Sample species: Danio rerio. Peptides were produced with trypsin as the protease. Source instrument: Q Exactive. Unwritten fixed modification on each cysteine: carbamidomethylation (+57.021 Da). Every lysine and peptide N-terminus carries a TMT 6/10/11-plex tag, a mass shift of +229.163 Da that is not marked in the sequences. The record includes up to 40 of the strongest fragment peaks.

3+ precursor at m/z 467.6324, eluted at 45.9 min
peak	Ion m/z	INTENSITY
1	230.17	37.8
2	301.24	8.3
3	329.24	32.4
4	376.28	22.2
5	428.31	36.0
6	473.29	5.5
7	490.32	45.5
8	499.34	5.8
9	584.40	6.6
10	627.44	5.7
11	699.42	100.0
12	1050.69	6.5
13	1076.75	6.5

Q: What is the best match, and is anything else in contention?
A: VVVGDVLNK
Reliability: 0.99
Alternatives: -

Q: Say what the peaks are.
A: 230.17 intact tag, 301.24 a1, 329.24 b1, 376.28 y1, 428.31 b2, 473.29 y2-NH3, 490.32 y2, 584.40 b4, 699.42 b5

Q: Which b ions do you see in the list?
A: b1, b2, b4 and b5.

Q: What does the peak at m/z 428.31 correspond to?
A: The peak at m/z 428.31 comes from b2, that is, the first 2 residues (VV), charge 1+.